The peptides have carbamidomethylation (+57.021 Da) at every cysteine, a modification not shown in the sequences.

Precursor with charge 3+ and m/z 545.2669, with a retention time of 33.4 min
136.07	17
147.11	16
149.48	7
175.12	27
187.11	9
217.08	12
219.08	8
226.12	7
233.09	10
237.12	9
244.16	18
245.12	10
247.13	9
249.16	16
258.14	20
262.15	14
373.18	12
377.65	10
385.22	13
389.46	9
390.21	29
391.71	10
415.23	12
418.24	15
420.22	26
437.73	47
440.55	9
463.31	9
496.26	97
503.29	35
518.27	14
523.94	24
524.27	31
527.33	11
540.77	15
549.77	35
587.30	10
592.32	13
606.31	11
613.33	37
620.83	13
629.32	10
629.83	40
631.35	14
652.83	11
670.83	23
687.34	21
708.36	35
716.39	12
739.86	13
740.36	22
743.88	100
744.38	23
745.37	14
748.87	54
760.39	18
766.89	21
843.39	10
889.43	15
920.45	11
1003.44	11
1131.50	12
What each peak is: 175.12 y1+, 219.08 b2+, 245.12 y2-NH3+, 262.15 y2+, 373.18 b6++, 390.21 y3+, 503.29 y4+, 523.94 prec-CH4SO+++, 524.27 prec-CH4SO+++ 13C, 631.35 y5+, 708.36 y11++, 743.88 y12++, 745.37 b6+, 760.39 y6+, 889.43 y7+, 1003.44 b8+, 1131.50 b9+
Assignment: M(ox)ALRQEQ(deam)EQLQSR
Match confidence: 98%
Also possible: none
Mods: oxidation on M1 and deamidation on Q7
Theoretical neutral mass: 1632.7890 Da
Precursor error: -6.2 ppm
Matched intensity: 33%
Cleavages seen: 9 of 12
Measured neutral mass: 1632.779 Da

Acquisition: Digestion enzyme: trypsin. Instrument: Orbitrap Fusion Lumos (fragmentation by HCD).